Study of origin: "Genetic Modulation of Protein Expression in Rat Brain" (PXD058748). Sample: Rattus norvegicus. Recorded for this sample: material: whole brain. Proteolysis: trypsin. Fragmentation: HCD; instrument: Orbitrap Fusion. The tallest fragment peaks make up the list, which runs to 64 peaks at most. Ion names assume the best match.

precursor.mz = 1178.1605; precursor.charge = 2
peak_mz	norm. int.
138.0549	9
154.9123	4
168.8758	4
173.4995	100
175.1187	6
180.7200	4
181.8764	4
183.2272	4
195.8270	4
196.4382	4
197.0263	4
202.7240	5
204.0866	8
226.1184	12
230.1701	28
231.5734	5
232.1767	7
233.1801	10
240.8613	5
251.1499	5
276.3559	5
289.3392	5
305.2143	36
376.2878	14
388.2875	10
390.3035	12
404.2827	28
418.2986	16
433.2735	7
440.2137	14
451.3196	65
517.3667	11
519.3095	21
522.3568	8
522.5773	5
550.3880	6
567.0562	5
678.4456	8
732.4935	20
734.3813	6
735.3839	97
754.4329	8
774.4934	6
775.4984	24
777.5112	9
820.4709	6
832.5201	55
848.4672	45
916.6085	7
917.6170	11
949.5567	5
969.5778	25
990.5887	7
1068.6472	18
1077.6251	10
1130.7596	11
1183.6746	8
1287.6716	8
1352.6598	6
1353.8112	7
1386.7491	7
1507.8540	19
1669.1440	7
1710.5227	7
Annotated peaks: 451.3196 (y(1) +K(tmtpro)), 678.4456 (y(3) +NL), 775.4984 (y(4) +P), 832.5201 (y(5) +G), 969.5778 (y(6) +H), 1068.6472 (y(7) +V), 1183.6746 (y(8) +D), 1507.8540 (y(11) +PQV), 754.4329 (y(11)++), 404.2827 (b(1) +(tmtpro)-V), 519.3095 (b(2) +D), 735.3839 (b(4) +TD), 848.4672 (b(5) +I), 1287.6716 (b(9)), 1386.7491 (b(10) +V), 376.2878 (a(1)), 820.4709 (a(5)), 226.1184 (int. PQ), 440.2137 (int. PQVD), 305.2143 (cleaved tag)
Hits:
1. (tmtpro)-VDTDIPQVDVHGPNLK(tmtpro) (99%)
PTMs: a TMTpro tag on the N-terminus and a TMTpro tag on K16 | Chemical formula: C92[13C]14H173N23[15N]4O32 | Theoretical neutral mass: 2354.3091 Da | Precursor error: -1.1 ppm | Share of listed intensity explained: 55% | Protein: AHNAK nucleoprotein (Ahnak, A0ABK0LFP9) | Residues: 763-778 | Species: Rattus norvegicus | Order not fixed by the main ion series: T3-D4, P6-V8, N14-L15